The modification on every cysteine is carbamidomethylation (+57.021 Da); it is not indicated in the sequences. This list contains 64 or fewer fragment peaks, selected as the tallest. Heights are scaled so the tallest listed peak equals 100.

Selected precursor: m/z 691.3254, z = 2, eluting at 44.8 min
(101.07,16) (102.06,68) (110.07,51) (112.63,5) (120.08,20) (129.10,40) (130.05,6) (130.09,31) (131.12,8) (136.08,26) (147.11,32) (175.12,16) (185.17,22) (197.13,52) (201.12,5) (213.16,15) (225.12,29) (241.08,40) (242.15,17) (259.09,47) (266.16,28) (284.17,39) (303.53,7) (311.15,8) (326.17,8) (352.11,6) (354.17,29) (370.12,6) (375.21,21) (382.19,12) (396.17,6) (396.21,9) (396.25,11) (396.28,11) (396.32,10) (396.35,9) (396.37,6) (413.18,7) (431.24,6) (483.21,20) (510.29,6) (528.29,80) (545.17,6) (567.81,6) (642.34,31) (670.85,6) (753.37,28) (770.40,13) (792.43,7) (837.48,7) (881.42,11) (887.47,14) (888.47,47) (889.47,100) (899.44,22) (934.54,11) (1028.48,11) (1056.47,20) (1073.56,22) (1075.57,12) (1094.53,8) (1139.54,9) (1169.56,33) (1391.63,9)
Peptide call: [-17.0265]-QLEEEQNPFHK, near certain, 99%
Elemental formula: C61H88N16O21 | Intensity explained: 51% | Cleavages seen: 9 of 10 | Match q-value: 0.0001
Peak identities:
528.29	y4
102.06	imm(E)
197.13	a2
110.07	imm(H)
129.10	y1-H2O
284.17	y2
147.11	y1
642.34	y5
130.09	y1-NH3
225.12	b2
354.17	b3
753.37	y6-NH3
266.16	y2-H2O
899.44	y7
483.21	b4
120.08	imm(F)
101.07	imm(Q)
770.40	y6
382.19	int(PFH)
881.42	y7-H2O
1028.48	y8
326.17	a3
431.24	y3

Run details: The sample under study is from Schistosoma mansoni. Conditions of this sample: material: esophageal fragment; time: adult, 45 days after mouse infection. Digestion: trypsin.